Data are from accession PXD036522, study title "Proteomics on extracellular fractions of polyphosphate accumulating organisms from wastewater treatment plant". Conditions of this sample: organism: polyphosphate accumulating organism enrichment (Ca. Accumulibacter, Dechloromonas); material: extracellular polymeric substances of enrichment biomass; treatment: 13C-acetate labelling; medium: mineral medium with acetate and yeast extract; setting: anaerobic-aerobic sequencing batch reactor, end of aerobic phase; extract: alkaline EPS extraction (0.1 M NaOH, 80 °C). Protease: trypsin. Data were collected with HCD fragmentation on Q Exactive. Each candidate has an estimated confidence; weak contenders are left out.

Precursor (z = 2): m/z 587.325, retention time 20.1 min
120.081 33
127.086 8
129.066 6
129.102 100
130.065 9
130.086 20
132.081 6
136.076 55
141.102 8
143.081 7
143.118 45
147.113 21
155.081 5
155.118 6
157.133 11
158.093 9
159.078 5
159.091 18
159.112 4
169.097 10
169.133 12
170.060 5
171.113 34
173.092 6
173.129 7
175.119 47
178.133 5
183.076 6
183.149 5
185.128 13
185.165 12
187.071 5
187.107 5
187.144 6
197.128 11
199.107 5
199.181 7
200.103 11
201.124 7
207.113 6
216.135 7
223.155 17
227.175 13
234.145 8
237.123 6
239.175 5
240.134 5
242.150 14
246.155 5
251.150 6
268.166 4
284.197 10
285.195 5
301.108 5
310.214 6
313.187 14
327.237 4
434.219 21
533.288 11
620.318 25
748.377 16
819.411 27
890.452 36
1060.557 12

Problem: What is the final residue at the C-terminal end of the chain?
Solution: The residue is arginine (R).

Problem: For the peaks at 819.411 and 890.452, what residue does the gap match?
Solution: gap=71.041; residue=alanine (A); residue mass=71.037

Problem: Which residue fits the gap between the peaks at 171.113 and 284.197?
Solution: For a gap of 113.084, the match is leucine or isoleucine (L/I), with residue mass 113.084.

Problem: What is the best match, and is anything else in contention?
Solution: IGIAAQSVGMAR, 0.99

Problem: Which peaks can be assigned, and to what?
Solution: 143.118 a2+; 158.093 y1-NH3+; 171.113 b2+; 175.119 y1+; 242.150 internal GIA; 246.155 y2+; 284.197 b3+; 313.187 internal GIAA; 434.219 y4+; 533.288 y5+; 620.318 y6+; 748.377 y7+; 819.411 y8+; 890.452 y9+; 1060.557 y11+